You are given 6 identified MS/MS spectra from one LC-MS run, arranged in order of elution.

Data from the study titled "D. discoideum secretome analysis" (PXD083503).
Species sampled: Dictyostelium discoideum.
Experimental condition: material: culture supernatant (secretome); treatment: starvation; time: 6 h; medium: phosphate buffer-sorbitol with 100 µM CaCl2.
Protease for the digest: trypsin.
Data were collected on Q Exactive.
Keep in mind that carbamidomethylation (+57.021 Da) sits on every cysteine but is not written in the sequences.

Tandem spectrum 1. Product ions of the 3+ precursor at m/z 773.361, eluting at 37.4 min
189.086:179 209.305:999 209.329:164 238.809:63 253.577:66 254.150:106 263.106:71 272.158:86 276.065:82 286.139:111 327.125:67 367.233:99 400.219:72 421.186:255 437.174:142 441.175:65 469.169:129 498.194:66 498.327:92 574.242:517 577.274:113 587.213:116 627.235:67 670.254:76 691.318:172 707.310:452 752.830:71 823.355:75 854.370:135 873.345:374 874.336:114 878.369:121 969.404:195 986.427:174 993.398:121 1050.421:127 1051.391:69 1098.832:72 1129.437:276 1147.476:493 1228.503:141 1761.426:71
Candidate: GITLLASSGDQGAPGDGNPSCTSR
Conf.: highly likely
Intensity explained: 31%
Order taken from the database: G1-T3, A6-A13, G17-N18, P19-R24
Identified fragments: {"y6": 707.31, "y8 +GN": 878.37, "y9 +D": 993.40, "y10 +G": 1050.42, "y11 +P": 1147.48, "y11(2+)": 574.24, "b3 +GIT": 272.16, "b5 +LL": 498.33, "b3-H2O": 254.15, "b4-H2O": 367.23}

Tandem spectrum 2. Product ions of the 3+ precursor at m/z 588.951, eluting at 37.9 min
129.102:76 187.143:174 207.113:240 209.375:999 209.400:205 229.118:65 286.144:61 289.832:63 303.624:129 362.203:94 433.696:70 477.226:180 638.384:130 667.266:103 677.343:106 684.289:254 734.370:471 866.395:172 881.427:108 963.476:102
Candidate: TPGANGGELSFGSIDNTK
Conf.: highly likely
Intensity explained: 41%
Order taken from the database: T1-E8, L9-S10, S13-I14, N16-K18
Identified fragments: {"y3 +NTK": 362.20, "y4 +D": 477.23, "y6 +SI": 677.34, "y7 +G": 734.37, "y8 +F": 881.43, "b8": 684.29, "y1-H2O": 129.10, "b8-NH3": 667.27, "b10-H2O": 866.40}

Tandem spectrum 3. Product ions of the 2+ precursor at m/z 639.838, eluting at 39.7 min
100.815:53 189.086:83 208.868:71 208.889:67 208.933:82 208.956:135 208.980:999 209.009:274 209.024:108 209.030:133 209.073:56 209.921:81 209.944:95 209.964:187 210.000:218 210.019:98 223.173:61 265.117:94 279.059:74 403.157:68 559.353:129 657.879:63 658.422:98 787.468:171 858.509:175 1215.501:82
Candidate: EYQAEVALLSR
Conf.: highly likely
Intensity explained: 20%
Order taken from the database: E1-Q3, A7-R11
Identified fragments: {"y5": 559.35, "y6 +V": 658.42, "y7 +E": 787.47, "y8 +A": 858.51, "b3-H2O": 403.16, "a2": 265.12}

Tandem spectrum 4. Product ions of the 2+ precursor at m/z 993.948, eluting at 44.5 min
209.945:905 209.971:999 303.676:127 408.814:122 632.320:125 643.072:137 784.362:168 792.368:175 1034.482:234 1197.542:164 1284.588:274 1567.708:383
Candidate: SSASSPWSYELCSPVSSR
Conf.: highly likely
Intensity explained: 40%
Order taken from the database: S1-S5, P6-W7, E10-L11, S13-R18
Identified fragments: {"y6": 632.32, "y7 +C": 792.37, "y9 +EL": 1034.48, "y10 +Y": 1197.54, "y11 +S": 1284.59, "y13 +PW": 1567.71, "y13(2+)": 784.36}

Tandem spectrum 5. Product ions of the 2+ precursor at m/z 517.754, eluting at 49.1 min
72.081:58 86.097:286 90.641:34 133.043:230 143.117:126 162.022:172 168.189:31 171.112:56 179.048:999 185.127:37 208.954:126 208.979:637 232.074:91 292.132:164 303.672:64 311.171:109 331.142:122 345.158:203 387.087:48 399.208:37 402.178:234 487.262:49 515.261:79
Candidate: AVCAIIDLC
Conf.: almost certain
Intensity explained: 67%
Order taken from the database: A1-V2, I6-D7
Identified fragments: {"y1 +C": 179.05, "y2 +L": 292.13, "b2 +AV": 171.11, "b3 +C": 331.14, "b4 +A": 402.18, "b5 +I": 515.26, "a2": 143.12, "AI internal": 185.13, "CA internal": 232.07, "CAI internal": 345.16, "imm(V)": 72.08, "imm(L/I)": 86.10, "imm(C(cam))": 133.04}

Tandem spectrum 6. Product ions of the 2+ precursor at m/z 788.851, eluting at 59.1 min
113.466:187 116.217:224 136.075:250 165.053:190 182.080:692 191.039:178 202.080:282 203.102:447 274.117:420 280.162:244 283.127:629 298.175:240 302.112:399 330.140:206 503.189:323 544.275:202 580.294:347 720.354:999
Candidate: DWNSPYSFPVTTY
Conf.: highly likely
Intensity explained: 66%
Order taken from the database: D1-W2, N3-S4, P5-F8, P9-T11
Identified fragments: {"y1 +Y": 182.08, "y2 +T": 283.13, "y5 +PVT": 580.29, "b2 +DW": 302.11, "b4 +NS": 503.19, "a2": 274.12, "NS internal": 202.08, "TT internal": 203.10, "PVT-H2O internal": 280.16, "PVT internal": 298.18, "imm(Y)": 136.08}